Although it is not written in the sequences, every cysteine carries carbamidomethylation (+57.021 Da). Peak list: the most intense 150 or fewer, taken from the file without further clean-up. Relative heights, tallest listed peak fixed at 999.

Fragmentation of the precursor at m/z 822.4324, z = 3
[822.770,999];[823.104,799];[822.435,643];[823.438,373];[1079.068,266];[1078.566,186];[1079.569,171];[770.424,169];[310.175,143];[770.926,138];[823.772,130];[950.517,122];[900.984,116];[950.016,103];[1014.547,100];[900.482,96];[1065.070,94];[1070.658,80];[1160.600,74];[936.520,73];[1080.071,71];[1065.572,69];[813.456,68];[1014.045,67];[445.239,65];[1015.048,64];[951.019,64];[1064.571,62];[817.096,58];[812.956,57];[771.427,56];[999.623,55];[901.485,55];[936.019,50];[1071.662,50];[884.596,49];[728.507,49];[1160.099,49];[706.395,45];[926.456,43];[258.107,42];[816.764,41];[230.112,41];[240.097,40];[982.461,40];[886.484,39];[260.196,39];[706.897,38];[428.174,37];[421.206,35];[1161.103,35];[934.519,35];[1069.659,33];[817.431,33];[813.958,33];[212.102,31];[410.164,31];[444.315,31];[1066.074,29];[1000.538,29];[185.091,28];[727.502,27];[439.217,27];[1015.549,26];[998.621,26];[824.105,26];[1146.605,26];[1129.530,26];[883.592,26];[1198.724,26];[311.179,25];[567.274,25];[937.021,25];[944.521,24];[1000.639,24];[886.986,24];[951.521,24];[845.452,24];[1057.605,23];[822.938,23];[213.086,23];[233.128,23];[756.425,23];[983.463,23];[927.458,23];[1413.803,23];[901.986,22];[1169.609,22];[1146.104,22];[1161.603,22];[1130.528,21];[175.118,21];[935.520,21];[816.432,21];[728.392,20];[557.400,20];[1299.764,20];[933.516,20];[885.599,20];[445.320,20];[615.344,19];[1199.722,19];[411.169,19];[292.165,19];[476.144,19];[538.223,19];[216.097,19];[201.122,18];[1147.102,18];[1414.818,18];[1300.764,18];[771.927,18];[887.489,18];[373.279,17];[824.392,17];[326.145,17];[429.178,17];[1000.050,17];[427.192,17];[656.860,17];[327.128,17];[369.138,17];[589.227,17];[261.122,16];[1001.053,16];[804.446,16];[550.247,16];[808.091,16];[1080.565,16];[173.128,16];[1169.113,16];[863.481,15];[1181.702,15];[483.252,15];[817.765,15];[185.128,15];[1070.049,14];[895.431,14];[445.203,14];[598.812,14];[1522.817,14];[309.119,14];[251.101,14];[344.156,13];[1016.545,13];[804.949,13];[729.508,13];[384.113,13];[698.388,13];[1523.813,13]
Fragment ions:
m/z 310.18: y2 +YK
m/z 439.22: y3 +E
m/z 567.27: y4 +Q
m/z 926.46: y7 +PYV
m/z 201.12: b2 +VT
m/z 728.39: b6
m/z 656.86: b11++
m/z 706.40: b12++ +V
m/z 770.42: b13++ +Q
m/z 900.48: b15++ +PY
m/z 950.02: b16++ +V
m/z 1014.05: b17++ +Q
m/z 1078.57: b18++ +E
m/z 1160.10: b19++ +Y
m/z 292.17: y2-H2O
m/z 421.21: y3-H2O
m/z 550.25: y4-NH3
m/z 598.81: b10-NH3++
m/z 1522.82: b13-NH3
m/z 1070.05: b18-NH3++
m/z 173.13: a2
m/z 816.43: p-H2O+++
m/z 816.76: p-NH3+++
m/z 822.44: p+++
m/z 311.18: y2 M+1
m/z 706.90: b12++ M+1
m/z 770.93: b13++ M+1
m/z 771.43: b13++ M+2
m/z 771.93: b13++ M+3
m/z 817.10: p-NH3+++ M+1
m/z 817.43: p-NH3+++ M+2
m/z 817.77: p-NH3+++ M+3
m/z 822.77: p+++ M+1
m/z 823.10: p+++ M+2
m/z 823.44: p+++ M+3
m/z 900.98: b15++ M+1
m/z 901.49: b15++ M+2
m/z 901.99: b15++ M+3
m/z 927.46: y7 M+1
m/z 950.52: b16++ M+1
m/z 951.02: b16++ M+2
m/z 951.52: b16++ M+3
m/z 1014.55: b17++ M+1
m/z 1015.05: b17++ M+2
m/z 1015.55: b17++ M+3
m/z 1079.07: b18++ M+1
m/z 1079.57: b18++ M+2
m/z 1080.07: b18++ M+3
m/z 1160.60: b19++ M+1
m/z 1161.10: b19++ M+2
m/z 1161.60: b19++ M+3
m/z 1523.81: b13-NH3 M+1
Ranked matches:
- VTERLESLREVVQPYVQEYK | probable
Monoisotopic mass: 2464.2962 Da
Mass error: -8.4 ppm
Intensity explained: 67%
Measured neutral mass: 2464.275 Da
Another precursor seems to contribute: QTNTQADGVGIIALLK (2+), giving b2 230.11, y2 260.20, b3 344.16, y3 373.28, y4 444.32, b4 445.20, y5 557.40, y7 727.50, y9 883.59, y10 998.62, y11 1069.66

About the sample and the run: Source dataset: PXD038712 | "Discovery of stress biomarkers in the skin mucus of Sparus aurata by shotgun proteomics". Derived from Sparus aurata. Conditions of this sample: material: skin mucus; treatment: hypoxia. Cleavage enzyme: trypsin. Note that the instrument was Q Exactive.